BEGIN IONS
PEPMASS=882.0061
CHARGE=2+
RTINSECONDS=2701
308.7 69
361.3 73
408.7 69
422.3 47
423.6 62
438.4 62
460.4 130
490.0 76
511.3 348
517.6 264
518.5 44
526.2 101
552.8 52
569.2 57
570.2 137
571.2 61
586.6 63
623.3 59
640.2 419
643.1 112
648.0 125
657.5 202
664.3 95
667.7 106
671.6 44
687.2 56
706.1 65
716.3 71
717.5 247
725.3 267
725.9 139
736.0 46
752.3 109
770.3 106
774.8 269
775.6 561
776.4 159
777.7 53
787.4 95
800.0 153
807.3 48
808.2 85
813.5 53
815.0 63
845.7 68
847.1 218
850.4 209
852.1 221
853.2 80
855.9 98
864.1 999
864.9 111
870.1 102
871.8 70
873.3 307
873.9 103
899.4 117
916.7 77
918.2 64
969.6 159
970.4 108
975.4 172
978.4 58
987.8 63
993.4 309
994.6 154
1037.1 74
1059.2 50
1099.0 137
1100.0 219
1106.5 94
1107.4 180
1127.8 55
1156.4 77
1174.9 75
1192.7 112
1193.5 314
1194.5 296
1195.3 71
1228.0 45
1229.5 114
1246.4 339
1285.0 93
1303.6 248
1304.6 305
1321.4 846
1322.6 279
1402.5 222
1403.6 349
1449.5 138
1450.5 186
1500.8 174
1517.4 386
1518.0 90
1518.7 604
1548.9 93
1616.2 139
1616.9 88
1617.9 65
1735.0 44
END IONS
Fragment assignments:
mz,ion
664.3,y6+
864.1,y8+
993.4,y9+
1106.5,y10+
1193.5,y11+
1321.4,y12+
1449.5,y13+
725.3,y13++
1548.9,y14+
774.8,y14++
570.2,b5+
770.3,b7+
899.4,b8+
1246.4,b11+
1303.6,b12+
1402.5,b13+
1517.4,b14+
975.4,y9-H2O+
640.2,b6-NH3+
752.3,b7-H2O+
1229.5,b11-NH3+
873.3,prec-H2O++
571.2,b5+ isotope
864.9,y8+ isotope
994.6,y9+ isotope
1194.5,y11+ isotope
1322.6,y12+ isotope
Best candidate: TLVKQSIESLFGVDVK
Confidence: 0.99
Competing matches: n/a
Calculated monoisotopic mass: 1761.9877 Da
Error: +5.7 ppm
Intensity explained: 44%
Backbone bonds with an ion: 12 of 15
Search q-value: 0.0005
Source protein: Large ribosomal subunit protein uL23 (rplW, A0A2T5IPA0)
Species: Trichococcus patagoniensis
Measured neutral mass: 1761.998 Da
Order not shown by the fragments: T1-L2, S9-L10, V15-K16

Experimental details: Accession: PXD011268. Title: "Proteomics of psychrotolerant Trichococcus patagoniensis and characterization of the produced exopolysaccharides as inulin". Species sampled: Trichococcus patagoniensis. The proteins were cleaved with trypsin. Spectra were recorded on LTQ Orbitrap using CID fragmentation. Fragment masses are of low resolution, good to about 0.5 m/z.